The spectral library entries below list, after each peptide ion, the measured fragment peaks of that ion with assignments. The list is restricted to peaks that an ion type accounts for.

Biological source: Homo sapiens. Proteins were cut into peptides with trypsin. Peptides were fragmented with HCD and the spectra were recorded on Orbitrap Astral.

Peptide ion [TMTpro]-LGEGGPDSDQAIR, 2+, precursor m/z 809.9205
<peaks>
1. [175.12] 138 y(1)
2. [288.20] 111 y(2)
3. [305.21] 165 whole tag
4. [315.13] 188 int DQA
5. [390.30] 240 a(1)
6. [418.30] 179 b(1)
7. [470.27] 160 y(4)-NH3
8. [475.33] 115 b(2)
9. [487.30] 999 y(4)
10. [543.20] 166 int PDSDQ
11. [689.36] 635 y(6)
12. [800.91] 242 precursor-H2O++
13. [1015.49] 206 y(10)
14. [1132.55] 135 b(9)
</peaks>
Chance of being right: 0.99

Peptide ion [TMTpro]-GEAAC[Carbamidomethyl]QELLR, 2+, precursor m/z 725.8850
<peaks>
1. [158.09] 147 y(1)-NH3
2. [175.12] 999 y(1)
3. [271.18] 115 y(2)-NH3
4. [288.20] 128 y(2)
5. [305.21] 101 whole tag
6. [384.26] 115 y(3)-NH3
7. [401.29] 416 y(3)
8. [418.14] 76 int C[Carbamidomethyl]QE
9. [491.28] 210 b(2)
10. [513.31] 88 y(4)-NH3
11. [562.32] 129 b(3)
12. [633.35] 607 b(4)
13. [658.39] 75 y(5)
14. [793.38] 125 b(5)
15. [921.45] 100 b(6)
16. [960.49] 419 y(8)
17. [1022.49] 132 a(7)
18. [1050.48] 355 b(7)
19. [1089.54] 107 y(9)
</peaks>
Chance of being right: 0.99

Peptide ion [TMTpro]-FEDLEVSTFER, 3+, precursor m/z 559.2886
<peaks>
1. [120.08] 451 imm. F
2. [175.12] 242 y(1)
3. [287.13] 75 y(2)-NH3
4. [305.21] 313 whole tag
5. [452.28] 161 b(1)
6. [552.28] 114 y(4)
7. [621.30] 72 y(5)-H2O
8. [639.31] 999 y(5)
9. [696.35] 837 b(3)
10. [738.38] 277 y(6)
11. [781.44] 140 a(4)
12. [809.44] 276 b(4)
13. [938.47] 93 b(5)
</peaks>
Chance of being right: 0.99